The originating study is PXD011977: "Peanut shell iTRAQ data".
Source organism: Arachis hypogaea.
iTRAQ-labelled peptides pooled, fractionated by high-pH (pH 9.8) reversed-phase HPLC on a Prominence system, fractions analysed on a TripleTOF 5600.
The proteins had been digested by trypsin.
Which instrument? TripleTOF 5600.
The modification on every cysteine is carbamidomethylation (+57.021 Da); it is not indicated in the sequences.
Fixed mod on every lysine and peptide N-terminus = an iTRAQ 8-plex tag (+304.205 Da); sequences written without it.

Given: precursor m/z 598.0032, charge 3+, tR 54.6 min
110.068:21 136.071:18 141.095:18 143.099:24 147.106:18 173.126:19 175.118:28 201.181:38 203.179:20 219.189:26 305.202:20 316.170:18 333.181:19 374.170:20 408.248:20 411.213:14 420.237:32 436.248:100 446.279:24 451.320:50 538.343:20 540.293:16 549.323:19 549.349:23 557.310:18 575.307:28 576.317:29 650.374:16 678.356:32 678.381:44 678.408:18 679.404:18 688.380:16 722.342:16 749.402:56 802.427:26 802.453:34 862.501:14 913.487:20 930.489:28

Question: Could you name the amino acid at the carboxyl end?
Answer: Arginine, written R.

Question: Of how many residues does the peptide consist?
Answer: Peptide length = 13 residues.

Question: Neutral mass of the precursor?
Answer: 1790.988 Da, found by subtracting 1.00728 from the m/z and multiplying the difference by 3.

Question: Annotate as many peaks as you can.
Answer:
ion	m/z
y(1)	175.12
y(3)	333.18
y(4)	446.28
y(5)	575.31
y(6)	688.38
y(7)	802.45
y(8)	930.49
b(1)	436.25
b(2)	549.32
b(3)	678.38
b(4)	749.40
b(5)	862.50
y(5)-H2O	557.31
y(8)-NH3	913.49
a(1)	408.25
a(3)	650.37

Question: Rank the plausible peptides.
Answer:
- MLEALQNIEIASR 99%

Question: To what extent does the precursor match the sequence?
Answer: The m/z should be 598.0029 in theory, so the error is +0.6 ppm.

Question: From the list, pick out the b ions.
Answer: b1, b2, b3, b4 and b5.